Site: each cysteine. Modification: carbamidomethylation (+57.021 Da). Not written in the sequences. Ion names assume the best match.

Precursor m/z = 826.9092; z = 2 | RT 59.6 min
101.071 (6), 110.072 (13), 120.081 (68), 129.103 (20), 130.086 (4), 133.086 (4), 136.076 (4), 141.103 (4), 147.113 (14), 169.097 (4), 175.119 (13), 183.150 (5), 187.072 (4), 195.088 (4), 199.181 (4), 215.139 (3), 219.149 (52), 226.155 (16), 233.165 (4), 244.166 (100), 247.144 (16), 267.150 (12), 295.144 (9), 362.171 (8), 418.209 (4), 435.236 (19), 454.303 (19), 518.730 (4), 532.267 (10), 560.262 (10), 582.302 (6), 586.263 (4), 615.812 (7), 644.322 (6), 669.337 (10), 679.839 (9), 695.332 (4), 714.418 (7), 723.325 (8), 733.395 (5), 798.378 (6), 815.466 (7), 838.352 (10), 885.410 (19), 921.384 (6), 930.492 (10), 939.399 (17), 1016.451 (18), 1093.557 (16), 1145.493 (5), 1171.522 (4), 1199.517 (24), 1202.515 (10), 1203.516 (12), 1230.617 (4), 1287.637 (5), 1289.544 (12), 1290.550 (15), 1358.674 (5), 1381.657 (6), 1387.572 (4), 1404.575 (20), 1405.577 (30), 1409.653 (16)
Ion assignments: 147.113 y1 +K, 244.166 y2 +P, 454.303 y4 +PL, 714.418 y6 +PY, 815.466 y7 +T, 930.492 y8 +D, 1093.557 y9 +Y, 1230.617 y10 +H, 615.812 y10^2, 1287.637 y11 +G, 644.322 y11^2, 1358.674 y12 +A, 679.839 y12^2, 295.144 b2 +FF, 560.262 b5 +AGH, 723.325 b6 +Y, 838.352 b7 +D, 939.399 b8 +T, 518.730 b9^2 +P, 1199.517 b10 +Y, 1409.653 b12 +PL, 129.103 y1-H2O, 130.086 y1-NH3, 226.155 y2-H2O, 921.384 b8-H2O, 267.150 a2, 532.267 a5, 695.332 a6, 1171.522 a10, 1381.657 a12, 195.088 int. GH, 362.171 int. TPY, 110.072 imm(H), 120.081 imm(F), 136.076 imm(Y)
Proposed sequence: FFAGHYDTPYPLPK
Conf.: confident, 99%
Mods: none
Molecular formula: C82H109N17O20
Theoretical neutral mass: 1651.8035 Da
Precursor error: +0.2 ppm
Taxon: Homo sapiens
Observed mass: 1651.804 Da
Residues the ladder does not order: P11-L12

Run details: The origin of the sample is Homo sapiens. The fragments were produced by HCD.